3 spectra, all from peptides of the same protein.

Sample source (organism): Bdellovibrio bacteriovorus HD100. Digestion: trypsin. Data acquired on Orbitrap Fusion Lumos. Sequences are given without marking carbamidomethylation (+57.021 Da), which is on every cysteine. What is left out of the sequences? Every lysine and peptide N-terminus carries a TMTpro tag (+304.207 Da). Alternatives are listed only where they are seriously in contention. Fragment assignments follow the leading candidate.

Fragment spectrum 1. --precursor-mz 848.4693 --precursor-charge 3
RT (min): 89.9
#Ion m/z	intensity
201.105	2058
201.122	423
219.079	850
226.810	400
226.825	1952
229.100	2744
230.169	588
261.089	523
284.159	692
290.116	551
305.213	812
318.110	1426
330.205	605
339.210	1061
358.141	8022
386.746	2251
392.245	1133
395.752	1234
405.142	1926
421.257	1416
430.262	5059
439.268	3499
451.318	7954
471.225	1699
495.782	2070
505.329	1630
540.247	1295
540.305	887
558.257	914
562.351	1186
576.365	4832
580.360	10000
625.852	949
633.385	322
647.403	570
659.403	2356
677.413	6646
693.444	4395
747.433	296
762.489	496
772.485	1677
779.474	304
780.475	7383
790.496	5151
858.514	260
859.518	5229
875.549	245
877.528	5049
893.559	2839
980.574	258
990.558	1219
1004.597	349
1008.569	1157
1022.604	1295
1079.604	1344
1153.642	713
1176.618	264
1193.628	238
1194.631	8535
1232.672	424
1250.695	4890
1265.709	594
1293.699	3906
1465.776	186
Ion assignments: y1 +K (451.32), y2 +E (580.36), y3 +L (693.44), y4 +S (780.48), y5 +L (893.56), y6 +E (1022.60), y7 +M (1153.64), y8 +P (1250.70), y8++ (625.85), b1 +S (392.25), b2 +L (505.33), b3 +A (576.37), b4 +T (677.41), b5 +L (790.50), b6 +S (877.53), b7 +M (1008.57), b8 +A (1079.60), b9 +D (1194.63), b10 +V (1293.70), y2-H2O (562.35), y5-H2O (875.55), y6-H2O (1004.60), b4-H2O (659.40), b5-H2O (772.49), b6-H2O (859.52), b7-H2O (990.56), b9-H2O (1176.62), a7 (980.57), a10 (1265.71), int(PM-CO) (201.11), int(LS) (201.12), int(SM) (219.08), int(PM) (229.10), int(ME) (261.09), int(SMA) (290.12), int(MAD) (318.11), int(PME) (358.14), int(SMAD) (405.14), int(PMEL) (471.23), int(PMELS) (558.26), tag ion (305.21)
Plausible peptides:
- SLATLSMADVPMELSLEK: very strong

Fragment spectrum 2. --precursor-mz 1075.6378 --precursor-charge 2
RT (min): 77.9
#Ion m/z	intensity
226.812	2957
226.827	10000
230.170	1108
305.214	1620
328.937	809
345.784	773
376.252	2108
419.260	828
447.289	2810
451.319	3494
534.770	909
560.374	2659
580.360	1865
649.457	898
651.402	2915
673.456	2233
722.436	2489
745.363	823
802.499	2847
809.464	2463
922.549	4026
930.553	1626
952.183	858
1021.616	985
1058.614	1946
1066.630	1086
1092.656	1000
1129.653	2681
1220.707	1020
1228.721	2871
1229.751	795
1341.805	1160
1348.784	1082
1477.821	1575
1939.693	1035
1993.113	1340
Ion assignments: y1 +K (451.32), y2 +E (580.36), y3 +A (651.40), y4 +A (722.44), y5 +S (809.46), y6 +L (922.55), y7 +V (1021.62), y8 +A (1092.66), y9 +Q (1220.71), y10 +Q (1348.78), y11 +E (1477.82), b1 +A (376.25), b2 +A (447.29), b3 +L (560.37), b4 +L (673.46), b5 +E (802.50), b6 +Q (930.55), b7 +Q (1058.61), b8 +A (1129.65), b9 +V (1228.72), b10 +L (1341.81), precursor-H2O++ (1066.63), tag ion (305.21)
Plausible peptides:
- AALLEQQAVLSAAEK: very strong

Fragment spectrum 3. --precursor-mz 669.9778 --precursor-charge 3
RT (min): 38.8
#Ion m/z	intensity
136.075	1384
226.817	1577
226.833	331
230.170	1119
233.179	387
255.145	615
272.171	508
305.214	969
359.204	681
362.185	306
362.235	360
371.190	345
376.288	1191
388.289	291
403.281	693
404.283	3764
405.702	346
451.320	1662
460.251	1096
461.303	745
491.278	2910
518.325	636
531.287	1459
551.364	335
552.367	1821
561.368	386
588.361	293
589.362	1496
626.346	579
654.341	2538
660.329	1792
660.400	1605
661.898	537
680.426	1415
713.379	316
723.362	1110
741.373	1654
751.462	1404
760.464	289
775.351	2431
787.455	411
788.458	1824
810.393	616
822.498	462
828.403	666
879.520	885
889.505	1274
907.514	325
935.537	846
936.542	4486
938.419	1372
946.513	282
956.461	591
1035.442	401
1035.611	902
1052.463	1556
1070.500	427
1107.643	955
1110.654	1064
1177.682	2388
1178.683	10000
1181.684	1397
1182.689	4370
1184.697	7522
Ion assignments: y2 +PR (272.17), y3 +S (359.20), y4 +T (460.25), y5 +A (531.29), y6 +E (660.33), y7 +D (775.35), y8 +Y (938.42), y9 +N (1052.46), b1 +G (362.24), b2 +E (491.28), b3 +Y (654.34), b4 +S (741.37), b5 +S (828.40), b6 +Q (956.46), b7 +N (1070.50), y2-NH3 (255.15), y9-NH3 (1035.44), b4-H2O (723.36), b5-H2O (810.39), a3 (626.35), a4 (713.38), imm. Y (136.08), tag ion (305.21)
Plausible peptides:
- GEYSSQNYDEATSPR: very strong
Probable co-eluting peptide: VGGAAQTK, charge 2, m/z 670.41; its peaks: y1 (451.32), b2 (461.30), b3 (518.33), y2 (552.37), b4 (589.36), b5 (660.40), y3 (680.43), y4 (751.46), b6 (788.46), y5 (822.50), y6 (879.52), b7 (889.51), y7 (936.54)

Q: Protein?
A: Putative serine/threonine protein phosphatase (Bd2641, Q6MJX5).

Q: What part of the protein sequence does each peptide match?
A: AALLEQQAVLSAAEK (187-201), SLATLSMADVPMELSLEK (261-278), GEYSSQNYDEATSPR (597-611).

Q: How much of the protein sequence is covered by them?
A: Together they cover 48 out of 668 residues (7%).